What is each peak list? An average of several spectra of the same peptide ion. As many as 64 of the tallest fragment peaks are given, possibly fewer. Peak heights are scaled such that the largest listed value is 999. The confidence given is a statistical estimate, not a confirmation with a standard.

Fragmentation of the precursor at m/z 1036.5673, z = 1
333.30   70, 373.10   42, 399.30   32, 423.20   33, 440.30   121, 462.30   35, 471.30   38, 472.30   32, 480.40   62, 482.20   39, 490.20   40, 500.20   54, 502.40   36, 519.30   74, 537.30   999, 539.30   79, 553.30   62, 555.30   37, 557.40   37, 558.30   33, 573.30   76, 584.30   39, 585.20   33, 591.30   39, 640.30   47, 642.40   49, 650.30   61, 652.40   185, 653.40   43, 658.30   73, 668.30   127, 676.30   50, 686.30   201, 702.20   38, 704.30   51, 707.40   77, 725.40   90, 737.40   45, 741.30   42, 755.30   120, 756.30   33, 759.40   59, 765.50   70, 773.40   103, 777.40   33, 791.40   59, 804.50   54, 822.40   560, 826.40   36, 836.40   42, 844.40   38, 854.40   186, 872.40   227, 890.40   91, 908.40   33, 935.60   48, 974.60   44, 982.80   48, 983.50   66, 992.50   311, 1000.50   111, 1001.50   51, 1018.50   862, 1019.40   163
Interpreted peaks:
  537.30 y(5)
  652.40 y(6) +D
  822.40 y(8) +GL
  890.40 b(9)
  686.30 b(7)-H2O
  773.40 b(8)-H2O
  872.40 b(9)-H2O
  1018.50 prec-H2O
  653.40 y(6) M+1
Candidate sequences:
1) TLGLDGFSVK (very strong)
PTMs: none
Theoretical neutral mass: 1035.5601 Da
Matched intensity: 48%
Cleavages seen: 4 of 9
Source protein: Flagellin (fliC, P04949)
Location: 167-176
Organism: Escherichia coli
Order not shown by the fragments: T1-L2, G3-L4, G6-V9

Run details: This one is from Escherichia coli. The data were collected using CID fragmentation. Low-resolution MS/MS; allow 0.5 m/z on fragment masses.